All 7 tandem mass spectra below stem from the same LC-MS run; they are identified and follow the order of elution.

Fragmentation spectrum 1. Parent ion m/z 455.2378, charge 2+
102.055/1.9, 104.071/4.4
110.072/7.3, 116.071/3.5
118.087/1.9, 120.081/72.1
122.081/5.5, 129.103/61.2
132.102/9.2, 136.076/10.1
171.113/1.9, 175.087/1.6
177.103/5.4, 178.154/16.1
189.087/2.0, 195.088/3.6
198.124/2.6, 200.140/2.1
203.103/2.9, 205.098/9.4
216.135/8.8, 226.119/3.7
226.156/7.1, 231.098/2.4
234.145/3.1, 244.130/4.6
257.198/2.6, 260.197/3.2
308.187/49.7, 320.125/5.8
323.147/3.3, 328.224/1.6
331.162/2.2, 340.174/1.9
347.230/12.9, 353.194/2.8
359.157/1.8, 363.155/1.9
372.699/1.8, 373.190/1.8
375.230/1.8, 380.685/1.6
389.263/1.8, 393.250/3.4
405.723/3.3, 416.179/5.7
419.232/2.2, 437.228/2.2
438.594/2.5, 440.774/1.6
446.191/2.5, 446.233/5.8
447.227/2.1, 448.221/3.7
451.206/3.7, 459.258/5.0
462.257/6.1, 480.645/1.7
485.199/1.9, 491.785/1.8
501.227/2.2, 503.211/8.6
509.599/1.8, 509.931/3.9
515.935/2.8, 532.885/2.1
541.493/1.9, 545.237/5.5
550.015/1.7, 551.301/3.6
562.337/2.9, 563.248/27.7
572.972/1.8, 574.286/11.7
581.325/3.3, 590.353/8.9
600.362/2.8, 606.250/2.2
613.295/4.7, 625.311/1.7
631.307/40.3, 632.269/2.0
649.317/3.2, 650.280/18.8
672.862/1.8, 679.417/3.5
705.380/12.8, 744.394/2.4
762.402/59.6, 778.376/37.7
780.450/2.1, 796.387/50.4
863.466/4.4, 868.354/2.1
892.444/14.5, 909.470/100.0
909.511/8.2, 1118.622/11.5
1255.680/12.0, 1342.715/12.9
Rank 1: FGDKDSKL
Certainty: high
Chemical formula: C40H64N10O14; Organism: Homo sapiens
Fragment annotation: y1 at 132.102, y2 at 260.197, y3 at 347.230, y4 at 462.257, y5 at 590.353, y6 at 705.380, y6^2 at 353.194, y7 at 762.402, b2 at 205.098, b3 at 320.125, b4 at 448.221, b5 at 563.248, b6 at 650.280, b7 at 778.376, y7-18 at 744.394, y7-18^2 at 372.699, y7-17^2 at 373.190, b5-18 at 545.237, b6-18 at 632.269, b7-18^2 at 380.685, a2 at 177.103, p-18^2 at 446.233, p at 909.470, int(KDS) at 331.162, int(DKD) at 359.157, int(GDKD) at 416.179, int(DKDS) at 446.191, int(KDSK) at 459.258, imm F at 120.081

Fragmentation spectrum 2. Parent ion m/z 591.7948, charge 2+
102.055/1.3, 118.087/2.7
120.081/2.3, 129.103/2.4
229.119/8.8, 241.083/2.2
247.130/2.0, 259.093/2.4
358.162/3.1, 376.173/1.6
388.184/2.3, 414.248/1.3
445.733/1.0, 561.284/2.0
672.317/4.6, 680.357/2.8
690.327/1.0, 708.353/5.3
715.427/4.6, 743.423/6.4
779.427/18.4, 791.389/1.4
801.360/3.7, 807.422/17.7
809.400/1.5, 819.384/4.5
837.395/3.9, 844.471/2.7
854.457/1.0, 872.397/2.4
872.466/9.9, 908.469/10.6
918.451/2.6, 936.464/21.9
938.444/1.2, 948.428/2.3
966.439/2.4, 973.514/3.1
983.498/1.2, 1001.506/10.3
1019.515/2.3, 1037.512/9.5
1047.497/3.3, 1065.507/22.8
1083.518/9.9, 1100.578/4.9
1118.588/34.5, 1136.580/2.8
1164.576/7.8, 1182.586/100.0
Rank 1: REKM[Oxidation]FVEEV
Certainty: high
Chemical formula: C51H83N13O17S; Organism: Homo sapiens
Fragment annotation: y1 at 118.087, y2 at 247.130, y3 at 376.173, b3 at 414.248, b4 at 561.284, b5 at 708.353, b6 at 807.422, b7 at 936.464, b8 at 1065.507, y2-18 at 229.119, y3-18 at 358.162, b6-64 at 743.423, b7-64 at 872.466, b7-18 at 918.451, b8-64 at 1001.506, b8-18 at 1047.497, a5 at 680.357, a6 at 779.427, a7 at 908.469, a8 at 1037.512, p at 1182.586, imm E at 102.055, imm F at 120.081

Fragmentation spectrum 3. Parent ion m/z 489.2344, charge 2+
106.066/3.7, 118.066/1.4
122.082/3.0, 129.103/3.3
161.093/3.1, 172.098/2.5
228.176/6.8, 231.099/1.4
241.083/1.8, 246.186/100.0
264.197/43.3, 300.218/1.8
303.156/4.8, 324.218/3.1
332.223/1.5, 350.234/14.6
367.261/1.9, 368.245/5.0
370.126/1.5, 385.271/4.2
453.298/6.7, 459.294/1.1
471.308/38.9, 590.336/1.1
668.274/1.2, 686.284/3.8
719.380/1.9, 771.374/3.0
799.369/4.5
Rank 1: EEEMKGIAA
Certainty: fairly high
Chemical formula: C40H68N10O16S; Organism: Homo sapiens
Fragment annotation: y2 at 161.093, y5 at 459.294, y6 at 590.336, y7 at 719.380, b2-18 at 241.083, b3-18 at 370.126, b6-18 at 686.284, b7-18 at 799.369, a2 at 231.099

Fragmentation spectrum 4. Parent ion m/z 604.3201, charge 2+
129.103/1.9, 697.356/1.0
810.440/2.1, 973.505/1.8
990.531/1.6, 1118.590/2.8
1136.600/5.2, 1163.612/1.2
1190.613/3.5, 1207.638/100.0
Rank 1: RRNTWLYQA
Certainty: fairly high
Chemical formula: C54H82N18O14; Organism: Homo sapiens
Fragment annotation: b7 at 990.531, b8 at 1118.590, b5-17 at 697.356, b6-17 at 810.440, b7-17 at 973.505, p at 1207.638

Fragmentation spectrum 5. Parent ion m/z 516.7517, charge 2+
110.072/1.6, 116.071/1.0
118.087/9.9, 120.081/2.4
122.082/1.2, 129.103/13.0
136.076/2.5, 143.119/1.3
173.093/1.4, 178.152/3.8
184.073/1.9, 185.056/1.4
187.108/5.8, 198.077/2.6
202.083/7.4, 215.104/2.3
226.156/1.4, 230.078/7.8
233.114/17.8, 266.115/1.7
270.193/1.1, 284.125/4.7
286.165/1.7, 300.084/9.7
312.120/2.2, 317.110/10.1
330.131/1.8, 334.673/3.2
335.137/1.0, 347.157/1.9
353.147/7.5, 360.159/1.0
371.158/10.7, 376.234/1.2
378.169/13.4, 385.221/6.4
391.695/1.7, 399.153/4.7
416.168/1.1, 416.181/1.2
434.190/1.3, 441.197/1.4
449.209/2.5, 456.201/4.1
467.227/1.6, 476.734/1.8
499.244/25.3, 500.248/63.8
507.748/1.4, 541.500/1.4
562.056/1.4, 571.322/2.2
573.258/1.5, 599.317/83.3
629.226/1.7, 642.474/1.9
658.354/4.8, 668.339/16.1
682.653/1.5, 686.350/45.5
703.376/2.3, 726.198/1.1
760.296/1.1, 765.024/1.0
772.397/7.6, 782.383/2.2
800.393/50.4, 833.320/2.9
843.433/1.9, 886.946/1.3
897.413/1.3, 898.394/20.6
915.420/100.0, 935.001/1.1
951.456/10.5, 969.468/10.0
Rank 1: RLDDVSNDV
Certainty: high
Chemical formula: C41H69N13O18; Organism: Homo sapiens
Fragment annotation: y1 at 118.087, y2 at 233.114, y3 at 347.157, y4 at 434.190, b2 at 270.193, b3 at 385.221, b4 at 500.248, b5 at 599.317, b6 at 686.350, b7 at 800.393, b8 at 915.420, y2-18 at 215.104, y3-17 at 330.131, y4-18 at 416.181, b6-18 at 668.339, b6-18^2 at 334.673, b7-18 at 782.383, b7-18^2 at 391.695, b8-18 at 897.413, b8-17 at 898.394, b8-18^2 at 449.209, a5 at 571.322, a6 at 658.354, a7 at 772.397, p-18^2 at 507.748, int(SN-18) at 184.073, int(VS) at 187.108, int(SN) at 202.083, int(ND) at 230.078, int(SND) at 317.110

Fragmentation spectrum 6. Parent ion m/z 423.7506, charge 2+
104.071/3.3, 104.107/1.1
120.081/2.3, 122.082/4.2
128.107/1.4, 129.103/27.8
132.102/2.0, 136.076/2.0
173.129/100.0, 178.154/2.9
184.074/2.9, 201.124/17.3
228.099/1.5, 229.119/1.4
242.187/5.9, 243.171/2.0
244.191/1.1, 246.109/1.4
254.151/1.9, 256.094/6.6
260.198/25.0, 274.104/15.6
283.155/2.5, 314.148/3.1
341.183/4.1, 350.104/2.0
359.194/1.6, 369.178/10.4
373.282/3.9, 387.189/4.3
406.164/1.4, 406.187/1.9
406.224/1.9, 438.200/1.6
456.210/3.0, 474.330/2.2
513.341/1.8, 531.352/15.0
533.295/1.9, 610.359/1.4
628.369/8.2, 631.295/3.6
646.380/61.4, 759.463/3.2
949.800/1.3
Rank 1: SLDGTIKL
Certainty: high
Chemical formula: C37H67N9O13; Organism: Homo sapiens
Fragment annotation: y1 at 132.102, y2 at 260.198, y3 at 373.282, y4 at 474.330, y5 at 531.352, y6 at 646.380, y7 at 759.463, b2 at 201.124, y2-18 at 242.187, y2-17 at 243.171, y5-18 at 513.341, y6-18 at 628.369, b5-18 at 456.210, a2 at 173.129, int(LD) at 229.119, int(DGT-18) at 256.094, int(DGT) at 274.104, int(LDGT) at 387.189

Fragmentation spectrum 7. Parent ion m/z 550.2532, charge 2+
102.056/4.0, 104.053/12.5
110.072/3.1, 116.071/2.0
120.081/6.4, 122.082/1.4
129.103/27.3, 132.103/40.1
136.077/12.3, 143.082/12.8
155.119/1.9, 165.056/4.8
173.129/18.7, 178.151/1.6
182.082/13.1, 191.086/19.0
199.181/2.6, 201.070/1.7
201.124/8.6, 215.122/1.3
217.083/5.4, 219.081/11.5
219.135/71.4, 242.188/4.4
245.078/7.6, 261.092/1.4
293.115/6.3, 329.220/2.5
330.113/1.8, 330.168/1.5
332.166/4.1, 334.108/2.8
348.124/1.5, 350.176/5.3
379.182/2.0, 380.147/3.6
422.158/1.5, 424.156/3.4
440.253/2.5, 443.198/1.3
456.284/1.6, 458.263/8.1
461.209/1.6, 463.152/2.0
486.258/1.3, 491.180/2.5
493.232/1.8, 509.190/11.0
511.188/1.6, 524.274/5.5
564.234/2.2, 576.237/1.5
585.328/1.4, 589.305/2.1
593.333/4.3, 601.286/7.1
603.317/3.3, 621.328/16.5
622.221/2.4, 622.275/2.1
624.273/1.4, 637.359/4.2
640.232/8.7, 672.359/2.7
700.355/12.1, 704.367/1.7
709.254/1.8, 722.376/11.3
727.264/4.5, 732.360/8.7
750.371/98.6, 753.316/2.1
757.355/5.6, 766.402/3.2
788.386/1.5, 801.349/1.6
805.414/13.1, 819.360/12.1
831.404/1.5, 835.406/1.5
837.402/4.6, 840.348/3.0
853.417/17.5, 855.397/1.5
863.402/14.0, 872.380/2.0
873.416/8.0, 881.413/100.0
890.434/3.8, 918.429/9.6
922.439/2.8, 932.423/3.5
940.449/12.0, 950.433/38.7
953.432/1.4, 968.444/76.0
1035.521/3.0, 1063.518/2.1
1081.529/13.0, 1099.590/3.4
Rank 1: SMDELKDVY
Certainty: high
Chemical formula: C47H74N10O18S; Organism: Homo sapiens
Fragment annotation: y1 at 182.082, y4 at 524.274, y5 at 637.359, y6 at 766.402, b2 at 219.081, b3 at 334.108, b4 at 463.152, b5 at 576.237, b7 at 819.360, b8 at 918.429, b2-18 at 201.070, b7-18 at 801.349, a2 at 191.086, a8 at 890.434, int(LKDV) at 456.284, int(DELK) at 486.258, imm E at 102.056, imm M at 104.053, imm Y at 136.077
Further peaks fit a co-eluting peptide: KLSEYEMSI (2+, m/z 550.27): y1 at 132.103, y2 at 219.135, b2 at 242.188, b3 at 329.220, y3 at 350.176, b4 at 458.263, b5 at 621.328, b6 at 750.371, b7 at 881.413, b8 at 968.444

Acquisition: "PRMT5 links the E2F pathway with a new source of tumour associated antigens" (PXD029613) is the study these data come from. Species of origin: Homo sapiens. Sample conditions: strain: HCT116; material: colon cancer cells. Digestion: none; peptides measured without protease treatment. Which instrument? Orbitrap Fusion Lumos.